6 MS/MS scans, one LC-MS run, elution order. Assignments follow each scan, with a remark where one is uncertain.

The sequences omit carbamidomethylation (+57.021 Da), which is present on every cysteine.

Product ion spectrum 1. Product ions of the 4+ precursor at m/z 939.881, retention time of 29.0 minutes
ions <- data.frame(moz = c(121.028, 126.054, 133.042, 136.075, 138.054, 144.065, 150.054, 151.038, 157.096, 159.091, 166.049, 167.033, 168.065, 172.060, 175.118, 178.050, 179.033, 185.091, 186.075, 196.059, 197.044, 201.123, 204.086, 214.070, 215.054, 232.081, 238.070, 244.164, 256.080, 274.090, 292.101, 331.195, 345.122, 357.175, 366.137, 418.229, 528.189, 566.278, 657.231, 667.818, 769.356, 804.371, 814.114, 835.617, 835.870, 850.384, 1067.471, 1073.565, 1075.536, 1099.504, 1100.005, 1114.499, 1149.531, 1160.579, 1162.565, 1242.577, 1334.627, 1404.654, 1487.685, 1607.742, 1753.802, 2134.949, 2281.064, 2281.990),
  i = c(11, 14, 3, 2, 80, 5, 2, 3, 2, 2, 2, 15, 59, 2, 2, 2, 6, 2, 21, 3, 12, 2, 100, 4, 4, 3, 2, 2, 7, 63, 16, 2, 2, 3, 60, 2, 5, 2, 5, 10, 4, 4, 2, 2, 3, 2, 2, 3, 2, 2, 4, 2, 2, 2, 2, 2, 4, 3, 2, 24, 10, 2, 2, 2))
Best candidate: no reliable match

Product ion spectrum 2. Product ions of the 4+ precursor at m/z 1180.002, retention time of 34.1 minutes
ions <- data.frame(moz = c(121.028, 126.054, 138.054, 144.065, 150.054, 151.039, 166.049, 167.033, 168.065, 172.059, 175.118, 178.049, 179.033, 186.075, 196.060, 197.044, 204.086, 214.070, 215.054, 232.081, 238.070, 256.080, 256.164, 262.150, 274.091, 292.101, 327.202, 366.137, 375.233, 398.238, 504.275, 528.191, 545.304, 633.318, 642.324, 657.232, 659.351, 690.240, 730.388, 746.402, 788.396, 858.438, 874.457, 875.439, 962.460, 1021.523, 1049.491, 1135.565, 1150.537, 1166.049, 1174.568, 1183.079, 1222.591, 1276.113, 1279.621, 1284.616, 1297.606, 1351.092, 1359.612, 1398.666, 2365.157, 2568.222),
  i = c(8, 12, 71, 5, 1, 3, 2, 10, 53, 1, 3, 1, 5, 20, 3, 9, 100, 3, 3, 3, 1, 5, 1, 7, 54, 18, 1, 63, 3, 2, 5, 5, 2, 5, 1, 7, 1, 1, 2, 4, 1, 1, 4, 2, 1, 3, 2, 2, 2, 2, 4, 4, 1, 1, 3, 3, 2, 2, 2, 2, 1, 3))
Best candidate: AALAAFNAQNNGSNFQLEEISR, glycosylated (about 2352 Da of glycan, composition uncertain) [0.90]
Assignments:
HexNAc fragment oxonium: 138.054
HexNAc fragment oxonium: 144.065
HexNAc-2H2O oxonium: 168.065
y(1): 175.118
HexNAc-H2O oxonium: 186.075
HexNAc oxonium: 204.086
b(3): 256.164
y(2): 262.150
NeuAc-H2O oxonium: 274.091
NeuAc oxonium: 292.101
b(4): 327.202
HexHexNAc oxonium: 366.137
y(3): 375.233
b(5): 398.238
y(4): 504.275
Hex2HexNAc oxonium: 528.191
b(6): 545.304
y(5): 633.318
b(7)-NH3: 642.324
HexHexNAcNeuAc oxonium: 657.232
b(7): 659.351
b(8): 730.388
y(6): 746.402
b(9): 858.438
y(7): 874.457
y(8): 1021.523
y(9): 1135.565
Y0++: 1183.079
y(10): 1222.591
y(11): 1279.621
Y1++: 1284.616
Y0: 2365.157
Y1: 2568.222

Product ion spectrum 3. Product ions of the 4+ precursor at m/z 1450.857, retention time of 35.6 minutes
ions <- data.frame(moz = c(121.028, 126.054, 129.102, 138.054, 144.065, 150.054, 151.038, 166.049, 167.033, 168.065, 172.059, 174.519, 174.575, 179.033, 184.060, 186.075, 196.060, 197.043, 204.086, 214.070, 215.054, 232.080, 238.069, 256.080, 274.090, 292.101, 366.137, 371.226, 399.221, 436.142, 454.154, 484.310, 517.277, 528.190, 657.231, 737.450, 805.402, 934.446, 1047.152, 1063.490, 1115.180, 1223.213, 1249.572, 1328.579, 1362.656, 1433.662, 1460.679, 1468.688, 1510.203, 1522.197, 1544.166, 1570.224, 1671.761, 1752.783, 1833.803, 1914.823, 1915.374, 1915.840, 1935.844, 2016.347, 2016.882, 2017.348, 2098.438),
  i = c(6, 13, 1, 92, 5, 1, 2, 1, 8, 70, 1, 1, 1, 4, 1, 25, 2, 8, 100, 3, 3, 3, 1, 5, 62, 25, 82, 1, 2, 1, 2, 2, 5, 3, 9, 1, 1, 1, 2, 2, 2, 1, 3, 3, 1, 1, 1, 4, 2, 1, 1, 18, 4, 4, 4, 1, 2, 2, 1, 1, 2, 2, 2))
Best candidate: LKELPGVCNETMMALWEECKPCLK plus an N-glycan near 2864 Da; its composition is open [0.90]
Assignments:
y(1)-H2O: 129.102
HexNAc fragment oxonium: 138.054
HexNAc fragment oxonium: 144.065
HexNAc-2H2O oxonium: 168.065
HexNAc-H2O oxonium: 186.075
HexNAc oxonium: 204.086
HexHexNAc oxonium: 366.137
b(3): 371.226
b(4): 484.310
y(4): 517.277
Hex2HexNAc oxonium: 528.190
b(7): 737.450
y(6): 805.402
y(7): 934.446
Y1+++: 1047.152
y(8): 1063.490
y(9): 1249.572
y(10): 1362.656
Y0++: 1468.688
Y1++: 1570.224
Y2++: 1671.761
Y3++: 1752.783
Y4++: 1833.803
Y5++: 1914.823

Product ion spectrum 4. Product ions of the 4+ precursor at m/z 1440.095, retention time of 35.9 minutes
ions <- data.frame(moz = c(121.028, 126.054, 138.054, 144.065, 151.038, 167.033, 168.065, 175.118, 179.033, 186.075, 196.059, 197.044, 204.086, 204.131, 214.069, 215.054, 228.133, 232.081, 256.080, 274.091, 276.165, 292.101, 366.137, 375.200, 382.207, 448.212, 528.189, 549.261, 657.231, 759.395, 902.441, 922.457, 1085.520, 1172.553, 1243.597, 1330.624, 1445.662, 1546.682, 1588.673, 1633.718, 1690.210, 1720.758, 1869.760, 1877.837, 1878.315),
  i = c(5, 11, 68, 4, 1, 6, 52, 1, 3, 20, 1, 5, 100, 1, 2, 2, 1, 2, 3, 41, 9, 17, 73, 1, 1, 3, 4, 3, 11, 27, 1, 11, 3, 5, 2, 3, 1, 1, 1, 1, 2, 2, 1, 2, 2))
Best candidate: unidentified

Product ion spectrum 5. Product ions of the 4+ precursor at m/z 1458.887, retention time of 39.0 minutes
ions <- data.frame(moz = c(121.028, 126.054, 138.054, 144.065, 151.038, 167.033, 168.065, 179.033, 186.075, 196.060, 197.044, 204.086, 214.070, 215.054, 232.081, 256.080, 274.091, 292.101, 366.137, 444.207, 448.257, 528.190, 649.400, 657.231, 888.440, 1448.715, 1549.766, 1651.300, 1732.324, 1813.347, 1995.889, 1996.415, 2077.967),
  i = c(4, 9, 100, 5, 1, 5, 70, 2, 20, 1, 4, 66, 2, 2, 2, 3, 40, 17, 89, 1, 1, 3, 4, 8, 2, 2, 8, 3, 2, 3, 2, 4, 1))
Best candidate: unidentified

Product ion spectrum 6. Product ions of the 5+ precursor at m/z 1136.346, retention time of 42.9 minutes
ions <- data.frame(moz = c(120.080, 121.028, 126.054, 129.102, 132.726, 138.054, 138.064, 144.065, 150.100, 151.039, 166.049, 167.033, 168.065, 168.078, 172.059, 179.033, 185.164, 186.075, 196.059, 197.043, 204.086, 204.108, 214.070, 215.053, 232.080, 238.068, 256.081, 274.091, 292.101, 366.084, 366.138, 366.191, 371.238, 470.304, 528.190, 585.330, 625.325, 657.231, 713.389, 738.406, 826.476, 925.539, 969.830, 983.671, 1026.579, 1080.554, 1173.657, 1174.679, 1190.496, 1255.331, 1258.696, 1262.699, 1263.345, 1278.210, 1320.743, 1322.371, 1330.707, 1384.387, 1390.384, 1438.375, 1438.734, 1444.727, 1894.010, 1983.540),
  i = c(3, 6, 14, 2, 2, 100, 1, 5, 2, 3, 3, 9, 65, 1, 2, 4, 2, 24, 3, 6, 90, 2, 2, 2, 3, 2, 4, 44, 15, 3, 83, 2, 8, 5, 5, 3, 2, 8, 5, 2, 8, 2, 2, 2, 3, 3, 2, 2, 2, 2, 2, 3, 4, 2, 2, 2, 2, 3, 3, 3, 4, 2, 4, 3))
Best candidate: no confident match

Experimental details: The specimen is from Homo sapiens. Sample conditions: material: serum; clinical group: HLA-conferred type 1 diabetes risk; time: time of delivery. Protein cleavage by trypsin. Which instrument and fragmentation? Q Exactive HF and HCD.